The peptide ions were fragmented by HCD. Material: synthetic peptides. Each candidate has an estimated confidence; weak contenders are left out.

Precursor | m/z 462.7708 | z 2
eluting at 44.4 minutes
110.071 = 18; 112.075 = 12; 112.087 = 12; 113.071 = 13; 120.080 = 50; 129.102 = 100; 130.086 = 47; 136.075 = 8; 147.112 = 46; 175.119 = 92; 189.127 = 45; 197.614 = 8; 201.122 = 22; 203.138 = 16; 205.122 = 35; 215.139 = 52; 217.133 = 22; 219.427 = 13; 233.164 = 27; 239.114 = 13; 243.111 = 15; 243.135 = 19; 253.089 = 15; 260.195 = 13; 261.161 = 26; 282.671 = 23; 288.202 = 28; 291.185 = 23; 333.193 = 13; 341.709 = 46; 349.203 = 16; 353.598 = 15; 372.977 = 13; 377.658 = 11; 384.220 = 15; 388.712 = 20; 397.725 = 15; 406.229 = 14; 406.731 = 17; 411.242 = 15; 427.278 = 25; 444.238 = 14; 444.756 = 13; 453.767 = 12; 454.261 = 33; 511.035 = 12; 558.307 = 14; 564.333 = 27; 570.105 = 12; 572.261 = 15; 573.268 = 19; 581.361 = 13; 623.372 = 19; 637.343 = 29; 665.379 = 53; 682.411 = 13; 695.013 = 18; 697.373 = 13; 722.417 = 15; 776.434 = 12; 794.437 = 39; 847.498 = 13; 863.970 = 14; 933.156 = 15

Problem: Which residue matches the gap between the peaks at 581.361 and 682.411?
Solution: Observed difference: 101.050. Matching residue: threonine (T). Residue mass: 101.048.

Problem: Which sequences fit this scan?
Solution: IETHRIR
Confidence: firm
Also possible: -

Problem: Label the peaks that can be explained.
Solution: 175.119 -> y1, 288.202 -> y2, 581.361 -> y4, 291.185 -> y4^2+, 682.411 -> y5, 341.709 -> y5^2+, 406.229 -> y6^2+, 243.135 -> b2, 637.343 -> b5, 427.278 -> y3-NH3, 564.333 -> y4-NH3, 282.671 -> y4-NH3^2+, 665.379 -> y5-NH3, 333.193 -> y5-NH3^2+, 215.139 -> a2, 453.767 -> precursor-H2O^2+, 454.261 -> precursor-NH3^2+, 110.071 -> imm(H), 112.087 -> imm(R-NH3)

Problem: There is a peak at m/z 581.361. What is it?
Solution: Assignment for m/z 581.361: y4, i.e. the last 4 residues (HRIR), charge 1+.

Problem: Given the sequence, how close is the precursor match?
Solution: We calculate m/z 462.7723, so the error is -3.3 ppm.